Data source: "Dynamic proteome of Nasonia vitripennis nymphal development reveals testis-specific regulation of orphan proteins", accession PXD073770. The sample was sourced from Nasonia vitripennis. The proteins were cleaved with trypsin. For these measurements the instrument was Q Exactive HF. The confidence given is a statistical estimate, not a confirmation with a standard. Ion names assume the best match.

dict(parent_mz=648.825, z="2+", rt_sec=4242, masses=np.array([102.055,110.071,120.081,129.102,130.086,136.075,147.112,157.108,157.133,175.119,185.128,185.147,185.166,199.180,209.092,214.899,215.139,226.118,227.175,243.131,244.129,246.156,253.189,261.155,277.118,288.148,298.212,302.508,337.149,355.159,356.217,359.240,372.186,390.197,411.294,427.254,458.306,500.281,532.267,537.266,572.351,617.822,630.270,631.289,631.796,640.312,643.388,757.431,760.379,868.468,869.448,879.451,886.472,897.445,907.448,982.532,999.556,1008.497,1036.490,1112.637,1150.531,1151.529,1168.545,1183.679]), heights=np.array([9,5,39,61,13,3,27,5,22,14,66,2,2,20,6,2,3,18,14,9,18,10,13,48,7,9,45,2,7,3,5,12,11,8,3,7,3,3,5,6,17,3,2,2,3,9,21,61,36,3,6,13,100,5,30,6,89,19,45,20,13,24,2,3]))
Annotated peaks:
147.112	y1 +K
261.155	y2 +N
390.197	y3 +E
537.266	y4 +F
288.148	b2 +RM
532.267	b4 +PF
760.379	b6 +DL
907.448	b7 +F
1036.490	b8 +E
1150.531	b9 +N
129.102	y1-H2O
130.086	y1-NH3
244.129	y2-NH3
372.186	y3-H2O
630.270	b5-NH3
879.451	a7
1008.497	a8
640.312	prec-NH3++
102.055	imm E
120.081	imm F
Top candidate: RMPFDLFENK
Confidence in the match: near certain, 99%
Runners-up: none
Modifications: none
Elemental formula: C59H89N15O16S
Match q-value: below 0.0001
Species: Nasonia vitripennis
Measured neutral mass: 1295.635 Da